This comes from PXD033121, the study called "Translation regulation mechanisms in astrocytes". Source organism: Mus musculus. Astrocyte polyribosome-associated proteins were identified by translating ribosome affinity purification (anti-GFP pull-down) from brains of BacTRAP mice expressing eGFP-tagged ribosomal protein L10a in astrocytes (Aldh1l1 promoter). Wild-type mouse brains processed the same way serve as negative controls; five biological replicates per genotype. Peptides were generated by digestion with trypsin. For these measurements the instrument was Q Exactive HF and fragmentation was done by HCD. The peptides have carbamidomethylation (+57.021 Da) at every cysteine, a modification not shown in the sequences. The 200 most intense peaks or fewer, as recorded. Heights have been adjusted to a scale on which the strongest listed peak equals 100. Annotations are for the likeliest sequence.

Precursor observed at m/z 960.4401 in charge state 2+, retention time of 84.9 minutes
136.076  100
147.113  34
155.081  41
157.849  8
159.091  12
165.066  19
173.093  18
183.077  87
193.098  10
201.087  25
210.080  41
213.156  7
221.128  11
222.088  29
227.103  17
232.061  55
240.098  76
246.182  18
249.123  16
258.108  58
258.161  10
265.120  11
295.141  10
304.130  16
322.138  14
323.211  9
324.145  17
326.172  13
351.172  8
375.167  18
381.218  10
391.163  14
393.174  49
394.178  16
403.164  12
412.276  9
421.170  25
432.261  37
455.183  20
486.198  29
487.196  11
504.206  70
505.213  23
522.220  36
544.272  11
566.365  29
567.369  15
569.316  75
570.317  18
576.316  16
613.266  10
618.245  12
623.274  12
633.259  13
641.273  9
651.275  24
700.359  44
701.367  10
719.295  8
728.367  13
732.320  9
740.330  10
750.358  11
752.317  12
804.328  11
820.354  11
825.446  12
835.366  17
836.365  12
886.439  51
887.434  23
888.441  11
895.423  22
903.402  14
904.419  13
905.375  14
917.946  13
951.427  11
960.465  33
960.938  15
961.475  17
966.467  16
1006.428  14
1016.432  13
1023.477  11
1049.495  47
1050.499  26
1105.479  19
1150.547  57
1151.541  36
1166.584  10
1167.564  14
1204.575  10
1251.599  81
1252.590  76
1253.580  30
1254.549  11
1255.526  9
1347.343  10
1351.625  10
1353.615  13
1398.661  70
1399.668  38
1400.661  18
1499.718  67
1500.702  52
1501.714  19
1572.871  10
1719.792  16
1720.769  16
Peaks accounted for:
mz,ion
147.11,y(1) +K
246.18,y(2) +V
432.26,y(3) +W
569.32,y(4) +H
700.36,y(5) +M
886.44,y(6) +W
1049.50,y(7) +Y
1150.55,y(8) +T
1251.60,y(9) +T
1398.66,y(10) +F
1499.72,y(11) +T
750.36,y(11)^2+
1719.79,y(13) +GY
201.09,b(2) +(+42.01)-AS
258.11,b(3) +G
421.17,b(4) +Y
522.22,b(5) +T
183.08,b(2)-H2O
240.10,b(3)-H2O
403.16,b(4)-H2O
504.21,b(5)-H2O
651.28,b(6)-H2O
752.32,b(7)-H2O
1016.43,b(9)-H2O
173.09,a(2)
393.17,a(4)
951.43,parent-H2O^2+
221.13,int TF-CO
249.12,int TF
265.12,int YT
304.13,int GYT-H2O
322.14,int GYT
324.15,int HW
455.18,int WMH
618.25,int YWMH
136.08,immonium Y
159.09,immonium W
394.18,a(4) isotope
505.21,b(5)-H2O isotope
570.32,y(4) isotope
701.37,y(5) isotope
1050.50,y(7) isotope
1399.67,y(10) isotope
1400.66,y(10) 2nd isotope
Ranked matches:
  (+42.01)-ASGYTFTTYWMHWVK (prob. 90%)
Modified residues: acetylation on the N-terminus | Theoretical neutral mass: 1918.8712 Da | Mass error: -2.9 ppm | Share of listed intensity explained: 57% | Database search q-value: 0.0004 | From protein: ScFv 6H8 protein (scFv 6H8, Q7TQM2) | Position in protein: 24-38 | Taxon: Mus musculus | Observed mass: 1918.866 Da